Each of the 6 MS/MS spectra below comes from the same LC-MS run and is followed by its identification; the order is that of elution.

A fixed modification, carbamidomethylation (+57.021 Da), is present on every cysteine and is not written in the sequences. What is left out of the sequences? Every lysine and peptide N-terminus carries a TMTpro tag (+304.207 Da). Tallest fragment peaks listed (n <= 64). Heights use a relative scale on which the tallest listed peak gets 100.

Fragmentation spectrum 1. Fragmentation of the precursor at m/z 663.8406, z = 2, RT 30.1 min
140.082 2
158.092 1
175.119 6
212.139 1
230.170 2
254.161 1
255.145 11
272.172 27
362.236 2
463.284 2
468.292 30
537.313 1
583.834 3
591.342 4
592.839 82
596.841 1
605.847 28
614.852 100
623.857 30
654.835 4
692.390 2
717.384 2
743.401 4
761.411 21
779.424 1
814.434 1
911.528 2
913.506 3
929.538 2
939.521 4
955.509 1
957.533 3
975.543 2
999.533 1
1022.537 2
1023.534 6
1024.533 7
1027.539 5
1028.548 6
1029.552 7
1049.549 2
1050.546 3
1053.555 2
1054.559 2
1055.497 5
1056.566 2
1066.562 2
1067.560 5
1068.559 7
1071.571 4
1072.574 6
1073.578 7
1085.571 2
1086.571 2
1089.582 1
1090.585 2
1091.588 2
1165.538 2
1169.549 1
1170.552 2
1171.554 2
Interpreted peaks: 175.12 y1 +R, 272.17 y2 +P, 468.29 y4 +PV, 362.24 b1 +G, 463.28 b2 +T, 591.34 b3 +Q, 692.39 b4 +T, 158.09 y1-NH3, 254.16 y2-H2O, 255.15 y2-NH3, 537.31 y5-H3PO4, 761.41 b5-H3PO4, 957.53 b7-H3PO4, 614.85 p-H3PO4(2+), 654.84 p-H2O(2+)
Candidate peptides:
1. GTQTS(+79.97)PVPR - 0.99
Calculated monoisotopic mass: 1325.6665 Da | Species: Homo sapiens | Precursor neutral mass: 1325.667 Da

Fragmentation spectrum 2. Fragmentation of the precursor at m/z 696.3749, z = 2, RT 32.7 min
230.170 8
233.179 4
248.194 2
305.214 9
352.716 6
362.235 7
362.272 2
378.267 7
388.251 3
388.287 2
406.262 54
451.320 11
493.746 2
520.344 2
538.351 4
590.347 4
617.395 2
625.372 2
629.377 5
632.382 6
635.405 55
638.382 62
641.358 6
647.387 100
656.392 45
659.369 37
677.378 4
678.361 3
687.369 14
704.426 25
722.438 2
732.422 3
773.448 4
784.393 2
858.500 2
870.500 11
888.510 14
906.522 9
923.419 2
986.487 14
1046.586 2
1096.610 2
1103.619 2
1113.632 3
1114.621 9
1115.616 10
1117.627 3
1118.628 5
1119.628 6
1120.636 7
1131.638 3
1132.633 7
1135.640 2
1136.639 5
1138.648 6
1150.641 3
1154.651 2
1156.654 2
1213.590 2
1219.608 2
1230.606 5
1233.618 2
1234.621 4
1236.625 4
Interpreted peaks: 451.32 y1 +K, 538.35 y2 +S, 635.41 y3 +P, 986.49 y6 +PSS(+79.97), 493.75 y6(2+), 406.26 b1 +T, 590.35 b3 +PS, 520.34 y2-H2O, 617.40 y3-H2O, 704.43 y4-H3PO4, 784.39 y4-H2O, 352.72 y4-H3PO4(2+), 888.51 y6-H3PO4, 659.37 b4-H3PO4, 923.42 b6-H2O, 378.27 a1, 647.39 p-H3PO4(2+), 687.37 p-H2O(2+), 305.21 intact tag
Candidate peptides:
1. TPSS(+79.97)PSK - 0.99
Calculated monoisotopic mass: 1390.7354 Da | Species: Homo sapiens | Precursor neutral mass: 1390.735 Da

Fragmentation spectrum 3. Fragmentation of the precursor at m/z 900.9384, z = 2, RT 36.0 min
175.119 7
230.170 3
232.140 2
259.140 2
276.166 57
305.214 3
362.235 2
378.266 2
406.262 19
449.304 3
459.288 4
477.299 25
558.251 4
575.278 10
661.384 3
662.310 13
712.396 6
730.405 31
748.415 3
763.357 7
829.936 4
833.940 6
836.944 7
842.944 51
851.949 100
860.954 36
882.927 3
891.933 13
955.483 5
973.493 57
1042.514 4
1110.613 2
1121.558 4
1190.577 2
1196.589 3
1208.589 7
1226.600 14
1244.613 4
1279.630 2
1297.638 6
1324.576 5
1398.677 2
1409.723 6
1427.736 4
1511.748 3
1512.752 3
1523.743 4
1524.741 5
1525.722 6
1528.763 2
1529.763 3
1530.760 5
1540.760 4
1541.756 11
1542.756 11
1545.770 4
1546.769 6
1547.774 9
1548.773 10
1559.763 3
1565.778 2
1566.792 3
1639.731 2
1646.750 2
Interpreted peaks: 175.12 y1 +R, 276.17 y2 +T, 575.28 y5 +PSD, 662.31 y6 +S, 763.36 y7 +T, 973.49 y9 +PL, 1324.58 y12 +PSS(+79.97), 406.26 b1 +T, 477.30 b2 +A, 661.38 b4 +PS, 1226.60 b9, 1525.72 b12 +PSD, 259.14 y2-NH3, 558.25 y5-NH3, 955.48 y9-H2O, 1042.51 y10-H3PO4, 1297.64 y13-H3PO4, 459.29 b2-H2O, 730.41 b5-H3PO4, 1121.56 b8-H2O, 1208.59 b9-H2O, 1427.74 b12-H3PO4, 378.27 a1, 449.30 a2, 851.95 p-H3PO4(2+), 891.93 p-H2O(2+), 305.21 intact tag
Candidate peptides:
1. TAPSS(+79.97)PLTSPSDTR - 0.99
Calculated monoisotopic mass: 1799.8627 Da | Species: Homo sapiens | Precursor neutral mass: 1799.862 Da

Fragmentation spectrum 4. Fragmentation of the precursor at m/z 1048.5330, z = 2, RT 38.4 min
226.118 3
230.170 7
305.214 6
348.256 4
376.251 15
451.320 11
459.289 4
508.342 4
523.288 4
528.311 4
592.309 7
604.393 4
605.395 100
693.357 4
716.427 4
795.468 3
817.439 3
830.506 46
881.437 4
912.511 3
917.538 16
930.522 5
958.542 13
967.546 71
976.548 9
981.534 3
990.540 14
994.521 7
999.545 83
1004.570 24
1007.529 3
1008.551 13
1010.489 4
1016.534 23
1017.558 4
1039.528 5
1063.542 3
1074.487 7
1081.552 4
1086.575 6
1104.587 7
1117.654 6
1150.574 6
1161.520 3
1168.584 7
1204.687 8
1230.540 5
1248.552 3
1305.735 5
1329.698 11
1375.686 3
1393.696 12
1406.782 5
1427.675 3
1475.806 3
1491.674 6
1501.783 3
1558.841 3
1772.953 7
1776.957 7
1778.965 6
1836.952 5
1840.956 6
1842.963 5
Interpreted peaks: 451.32 y1 +K, 508.34 y2 +G, 605.40 y3 +P, 830.51 y5 +PQ, 917.54 y6 +S, 1004.57 y7 +S, 1117.65 y8 +I, 1204.69 y9 +S, 1305.74 y10 +T, 1406.78 y11 +T, 376.25 b1 +A, 523.29 b2 +M(+15.99), 1491.67 b11, 716.43 y4-NH3, 1475.81 y12-H3PO4, 459.29 b2-CH4SO, 592.31 b3-H3PO4, 693.36 b4-H3PO4, 881.44 b6-H3PO4, 994.52 b7-H3PO4, 1074.49 b7-H2O, 1081.55 b8-H3PO4, 1161.52 b8-H2O, 1168.58 b9-H3PO4, 1248.55 b9-H2O, 1393.70 b11-H3PO4, 1427.68 b11-CH4SO, 348.26 a1, 999.55 p-H3PO4(2+), 1016.53 p-CH4SO(2+), 1039.53 p-H2O(2+), 226.12 internal-PQ, 305.21 intact tag
Candidate peptides:
1. AM(+15.99)S(+79.97)TTSISSPQPGK - 0.98
Calculated monoisotopic mass: 2095.0518 Da | Species: Homo sapiens | Precursor neutral mass: 2095.051 Da

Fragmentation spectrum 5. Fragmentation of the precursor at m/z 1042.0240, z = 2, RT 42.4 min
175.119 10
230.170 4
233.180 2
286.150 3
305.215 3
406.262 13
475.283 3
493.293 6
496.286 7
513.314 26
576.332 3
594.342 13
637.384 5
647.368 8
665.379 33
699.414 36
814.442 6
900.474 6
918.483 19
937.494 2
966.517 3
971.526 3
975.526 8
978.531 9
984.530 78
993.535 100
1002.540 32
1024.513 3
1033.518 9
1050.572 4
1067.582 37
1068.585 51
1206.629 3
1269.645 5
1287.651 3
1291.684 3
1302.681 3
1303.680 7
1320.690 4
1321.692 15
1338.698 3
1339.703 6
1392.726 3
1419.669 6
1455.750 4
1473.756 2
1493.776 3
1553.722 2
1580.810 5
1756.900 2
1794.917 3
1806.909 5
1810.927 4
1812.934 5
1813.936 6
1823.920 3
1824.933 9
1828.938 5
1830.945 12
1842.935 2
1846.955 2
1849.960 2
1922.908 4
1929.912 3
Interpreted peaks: 175.12 y1 +R, 513.31 y4 +PLQ, 699.41 y6 +SV, 814.44 y7 +D, 1067.58 y10 +PGV, 406.26 b1 +T, 493.29 b2 +S, 594.34 b3 +T, 665.38 b4 +A, 286.15 y2-NH3, 496.29 y4-NH3, 1320.69 y13-H3PO4, 475.28 b2-H2O, 576.33 b3-H2O, 647.37 b4-H2O, 918.48 b7-H3PO4, 637.38 a4, 1033.52 p-NH3(2+), 305.22 intact tag
Candidate peptides:
1. TSTAPSS(+79.97)PGVDSVPLQR - 0.85
2. TSTAPS(+79.97)SPGVDSVPLQR - 0.15
Too few site-determining ions to place the modification firmly.
Calculated monoisotopic mass: 2082.0319 Da | Species: Homo sapiens | Precursor neutral mass: 2082.033 Da

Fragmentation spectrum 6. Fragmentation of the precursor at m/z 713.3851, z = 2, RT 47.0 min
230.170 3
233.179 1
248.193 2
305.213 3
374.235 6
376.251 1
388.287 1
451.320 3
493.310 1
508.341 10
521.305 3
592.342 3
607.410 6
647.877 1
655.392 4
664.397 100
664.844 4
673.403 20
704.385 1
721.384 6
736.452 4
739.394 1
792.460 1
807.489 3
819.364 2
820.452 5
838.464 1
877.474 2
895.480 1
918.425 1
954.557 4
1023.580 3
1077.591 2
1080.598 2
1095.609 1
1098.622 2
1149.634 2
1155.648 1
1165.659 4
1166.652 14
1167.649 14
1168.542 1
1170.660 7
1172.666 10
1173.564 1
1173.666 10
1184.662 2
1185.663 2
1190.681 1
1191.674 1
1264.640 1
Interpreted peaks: 451.32 y1 +K, 508.34 y2 +G, 607.41 y3 +V, 736.45 y4 +E, 807.49 y5 +A, 954.56 y6 +F, 819.36 b4, 918.43 b5 +V, 521.31 b2-H3PO4, 592.34 b3-H3PO4, 721.38 b4-H3PO4, 820.45 b5-H3PO4, 877.47 b6-H3PO4, 664.40 p-H3PO4(2+), 704.39 p-H2O(2+), 305.21 intact tag
Candidate peptides:
1. S(+79.97)FAEVGK - 0.99
Calculated monoisotopic mass: 1424.7562 Da | Species: Homo sapiens | Precursor neutral mass: 1424.756 Da

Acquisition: In terms of species, the sample is from Homo sapiens. SDS lysis, reduction/alkylation, methanol/chloroform precipitation, Lys-C/trypsin digestion, Fe-NTA phosphopeptide enrichment, TMTpro 18plex labelling, high-pH reversed-phase fractionation into 24 fractions, LC-MS/MS on Orbitrap Ascend. Sample conditions: run type: fraction series; extract: Fe-NTA phosphopeptide enrichment; fraction: 10. The digestion used trypsin. Precursors were fragmented using HCD; instrument: Orbitrap Ascend.